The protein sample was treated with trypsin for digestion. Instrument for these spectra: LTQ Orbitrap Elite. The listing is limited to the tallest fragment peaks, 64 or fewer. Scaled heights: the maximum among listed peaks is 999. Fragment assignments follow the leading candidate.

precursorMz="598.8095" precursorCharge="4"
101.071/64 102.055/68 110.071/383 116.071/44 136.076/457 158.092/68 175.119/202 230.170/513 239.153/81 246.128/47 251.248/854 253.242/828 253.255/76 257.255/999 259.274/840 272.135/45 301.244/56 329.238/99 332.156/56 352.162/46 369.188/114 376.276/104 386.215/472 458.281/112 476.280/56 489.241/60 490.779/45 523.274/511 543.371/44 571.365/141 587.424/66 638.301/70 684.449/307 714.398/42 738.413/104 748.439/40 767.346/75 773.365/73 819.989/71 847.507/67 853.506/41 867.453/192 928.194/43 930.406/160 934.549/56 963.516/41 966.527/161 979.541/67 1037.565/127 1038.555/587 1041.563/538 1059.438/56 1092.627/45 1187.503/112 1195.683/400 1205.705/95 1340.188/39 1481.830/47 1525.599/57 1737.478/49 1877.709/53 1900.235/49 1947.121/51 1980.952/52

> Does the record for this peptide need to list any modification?
Yes - a TMT 6/10/11-plex tag on the N-terminus, a TMT 6/10/11-plex tag on K1 and carbamidomethylation on C4.

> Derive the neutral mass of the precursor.
2391.209 Da, calculated as (m/z − 1.00728) × 4.

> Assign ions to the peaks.
101.071,imm Q
102.055,imm E
110.071,imm H
136.076,imm Y
158.092,y1-NH3
175.119,y1
230.170,intact tag
272.135,y2-NH3
369.188,y3-NH3
386.215,y3
523.274,y4
587.424,b1
638.301,y5
767.346,y6
930.406,y7
979.541,b4
1059.438,y8
1092.627,b5
1187.503,y9
1205.705,b6

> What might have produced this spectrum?
1. (tmt)-K(tmt)MTC(cam)LLQEYEDHPNR: confident, 99%

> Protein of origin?
Golgi apparatus protein 1 (MGAL_10B091160, A0A8B6HJY5), residues 1112 to 1126.

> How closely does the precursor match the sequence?
The computed m/z is 598.8093; the error is therefore +0.3 ppm.

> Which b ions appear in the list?
b1, b4, b5 and b6.

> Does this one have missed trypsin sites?
Number missed: 1, directly after K1.